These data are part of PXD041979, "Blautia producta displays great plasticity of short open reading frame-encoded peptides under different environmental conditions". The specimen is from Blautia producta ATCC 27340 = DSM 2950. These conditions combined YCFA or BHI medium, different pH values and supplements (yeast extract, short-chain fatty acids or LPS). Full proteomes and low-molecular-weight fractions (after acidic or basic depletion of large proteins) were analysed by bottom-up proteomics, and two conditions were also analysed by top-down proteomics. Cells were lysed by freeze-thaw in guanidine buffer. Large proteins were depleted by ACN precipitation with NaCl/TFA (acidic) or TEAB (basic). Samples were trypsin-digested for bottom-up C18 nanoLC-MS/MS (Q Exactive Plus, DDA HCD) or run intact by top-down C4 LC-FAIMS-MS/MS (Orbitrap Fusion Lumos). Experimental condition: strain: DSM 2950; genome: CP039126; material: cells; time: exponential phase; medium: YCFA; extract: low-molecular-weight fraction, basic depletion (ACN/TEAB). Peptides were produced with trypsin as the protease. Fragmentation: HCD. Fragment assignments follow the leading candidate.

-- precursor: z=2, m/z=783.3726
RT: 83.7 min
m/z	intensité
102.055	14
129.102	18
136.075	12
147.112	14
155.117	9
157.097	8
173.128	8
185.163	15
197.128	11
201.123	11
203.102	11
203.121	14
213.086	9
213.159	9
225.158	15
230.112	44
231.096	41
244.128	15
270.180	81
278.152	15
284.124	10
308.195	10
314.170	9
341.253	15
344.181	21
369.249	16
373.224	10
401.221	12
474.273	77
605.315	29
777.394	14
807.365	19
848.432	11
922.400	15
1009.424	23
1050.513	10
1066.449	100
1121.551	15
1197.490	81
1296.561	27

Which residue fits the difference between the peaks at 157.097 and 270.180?
Observed 113.083, residue mass 113.084, matched to leucine or isoleucine (L/I).

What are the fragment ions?
147.112 = y1 +K; 278.152 = y2 +M; 474.273 = y4 +PV; 605.315 = y5 +M; 807.365 = y7 +SD; 922.400 = y8 +D; 1009.424 = y9 +S; 1066.449 = y10 +G; 1197.490 = y11 +M; 1296.561 = y12 +V; 157.097 = b2 +VG; 270.180 = b3 +I; 369.249 = b4 +V; 129.102 = a2; 341.253 = a4; 185.163 = int IV-CO; 197.128 = int PV; 213.159 = int IV; 401.221 = int GIVM

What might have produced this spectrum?
  VGIVMGSDSDMPVMK 99%

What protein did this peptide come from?
N5-carboxyaminoimidazole ribonucleotide mutase (purE, A0ABX6J5P3), residues 4 to 18.